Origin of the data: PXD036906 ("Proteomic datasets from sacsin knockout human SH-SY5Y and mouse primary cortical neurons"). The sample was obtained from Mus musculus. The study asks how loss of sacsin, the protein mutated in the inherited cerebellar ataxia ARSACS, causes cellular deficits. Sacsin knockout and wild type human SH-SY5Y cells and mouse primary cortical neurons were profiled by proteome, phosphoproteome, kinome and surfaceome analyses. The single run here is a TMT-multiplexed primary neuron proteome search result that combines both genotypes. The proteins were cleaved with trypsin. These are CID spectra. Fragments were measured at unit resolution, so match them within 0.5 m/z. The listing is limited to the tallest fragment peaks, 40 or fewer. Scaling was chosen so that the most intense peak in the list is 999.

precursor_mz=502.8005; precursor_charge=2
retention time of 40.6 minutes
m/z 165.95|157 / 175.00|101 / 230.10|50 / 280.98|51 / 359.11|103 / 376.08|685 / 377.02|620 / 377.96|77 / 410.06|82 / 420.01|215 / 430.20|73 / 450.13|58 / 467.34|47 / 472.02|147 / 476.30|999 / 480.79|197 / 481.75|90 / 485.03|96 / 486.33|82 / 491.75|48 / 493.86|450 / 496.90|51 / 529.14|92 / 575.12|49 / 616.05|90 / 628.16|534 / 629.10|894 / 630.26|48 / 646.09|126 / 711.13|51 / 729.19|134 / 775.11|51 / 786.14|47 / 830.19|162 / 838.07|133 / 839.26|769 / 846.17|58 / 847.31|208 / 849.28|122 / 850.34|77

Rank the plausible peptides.
[+229.1629]-EAVSLTR (prob. 98%)

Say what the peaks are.
175.00  y1
359.11  b1
430.20  b2
476.30  y4
493.86  prec-H2O++
529.14  b3
575.12  y5
616.05  b4
646.09  y6
711.13  b5-H2O
729.19  b5
830.19  b6

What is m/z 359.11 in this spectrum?
The peak at m/z 359.11 is b1: the first residue (E), charge 1+.

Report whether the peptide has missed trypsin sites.
No, none.